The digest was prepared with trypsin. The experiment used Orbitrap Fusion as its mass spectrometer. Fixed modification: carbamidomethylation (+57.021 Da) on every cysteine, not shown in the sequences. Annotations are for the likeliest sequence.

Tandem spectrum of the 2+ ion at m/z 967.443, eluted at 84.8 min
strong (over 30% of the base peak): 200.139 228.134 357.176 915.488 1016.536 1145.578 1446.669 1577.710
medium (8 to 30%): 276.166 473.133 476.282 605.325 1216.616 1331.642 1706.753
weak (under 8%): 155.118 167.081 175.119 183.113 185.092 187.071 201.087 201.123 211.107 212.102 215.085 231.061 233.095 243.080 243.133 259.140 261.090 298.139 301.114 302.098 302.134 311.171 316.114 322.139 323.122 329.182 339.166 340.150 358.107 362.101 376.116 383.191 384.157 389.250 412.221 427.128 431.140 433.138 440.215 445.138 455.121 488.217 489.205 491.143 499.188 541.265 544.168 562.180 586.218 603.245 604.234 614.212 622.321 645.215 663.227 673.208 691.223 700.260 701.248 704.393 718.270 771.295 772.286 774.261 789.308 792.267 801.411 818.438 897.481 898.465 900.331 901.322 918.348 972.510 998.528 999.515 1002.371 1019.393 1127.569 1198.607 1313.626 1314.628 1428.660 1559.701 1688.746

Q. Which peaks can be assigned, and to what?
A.
175.119 y1+
276.166 y2+
389.250 y3+
476.282 y4+
605.325 y5+
704.393 y6+
818.438 y7+
915.488 y8+
1016.536 y9+
1145.578 y10+
1216.616 y11+
1331.642 y12+
1446.669 y13+
1577.710 y14+
1706.753 y15+
228.134 b2+
357.176 b3+
488.217 b4+
603.245 b5+
718.270 b6+
789.308 b7+
918.348 b8+
1019.393 b9+
259.140 y2-NH3+
801.411 y7-NH3+
897.481 y8-H2O+
898.465 y8-NH3+
998.528 y9-H2O+
999.515 y9-NH3+
1127.569 y10-H2O+
1198.607 y11-H2O+
1313.626 y12-H2O+
1314.628 y12-NH3+
1428.660 y13-H2O+
1559.701 y14-H2O+
1688.746 y15-H2O+
211.107 b2-NH3+
339.166 b3-H2O+
340.150 b3-NH3+
586.218 b5-NH3+
700.260 b6-H2O+
701.248 b6-NH3+
771.295 b7-H2O+
772.286 b7-NH3+
900.331 b8-H2O+
901.322 b8-NH3+
1002.371 b9-NH3+
200.139 a2+
329.182 a3+
183.113 internal SI-H2O
187.071 internal DA
201.087 internal AE
201.123 internal SI
212.102 internal PN
231.061 internal DD
233.095 internal EM-CO
243.080 internal EM-H2O
243.133 internal IE
261.090 internal EM
302.098 internal DDA
302.134 internal AET
311.171 internal PNV
316.114 internal DAE
358.107 internal EMD-H2O
362.101 internal MDD
376.116 internal EMD
412.221 internal TPNV
431.140 internal DDAE
433.138 internal MDDA
440.215 internal PNVE
491.143 internal EMDD

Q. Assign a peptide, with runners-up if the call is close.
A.
- NIEMDDAETPNVESITR - 0.99

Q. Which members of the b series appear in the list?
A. b2, b3, b4, b5, b6, b7, b8 and b9.

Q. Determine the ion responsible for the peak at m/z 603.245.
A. m/z 603.245 is due to b5+, that is, the first 5 residues (NIEMD), charge 1+.